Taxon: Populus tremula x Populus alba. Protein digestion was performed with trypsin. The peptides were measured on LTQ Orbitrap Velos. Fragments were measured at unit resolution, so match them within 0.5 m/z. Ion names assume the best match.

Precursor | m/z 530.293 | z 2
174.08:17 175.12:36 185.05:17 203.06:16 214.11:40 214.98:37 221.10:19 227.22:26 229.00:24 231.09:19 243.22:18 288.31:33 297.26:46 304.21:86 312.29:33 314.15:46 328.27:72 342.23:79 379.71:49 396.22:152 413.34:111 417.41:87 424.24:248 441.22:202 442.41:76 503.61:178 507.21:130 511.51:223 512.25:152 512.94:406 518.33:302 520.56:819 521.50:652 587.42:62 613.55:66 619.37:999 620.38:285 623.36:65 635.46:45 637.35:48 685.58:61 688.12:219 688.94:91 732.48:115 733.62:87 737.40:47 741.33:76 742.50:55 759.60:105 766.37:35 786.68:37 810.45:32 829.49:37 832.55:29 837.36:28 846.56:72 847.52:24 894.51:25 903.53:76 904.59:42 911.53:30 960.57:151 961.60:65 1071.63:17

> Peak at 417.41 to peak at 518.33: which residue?
Observed difference: 100.92. Matching residue: threonine (T). Residue mass: 101.05.

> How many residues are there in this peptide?
Number of residues: 10.

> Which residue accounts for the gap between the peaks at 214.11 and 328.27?
Between the peaks lies a gap of 114.16, matching asparagine (N), for which the residue mass is 114.04.

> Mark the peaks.
  175.12 y1
  214.11 b3
  304.21 y2
  328.27 b4
  417.41 y3
  424.24 b5-NH3
  441.22 b5
  442.41 b5 M+1
  518.33 y4
  619.37 y5
  620.38 y5 M+1
  732.48 y6
  829.49 y7-NH3
  846.56 y7
  847.52 y7 M+1
  903.53 y8
  904.59 y8 M+1
  960.57 y9
  961.60 y9 M+1

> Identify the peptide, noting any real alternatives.
VGGNITTLER, near certain

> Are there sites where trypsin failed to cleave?
Count: 0.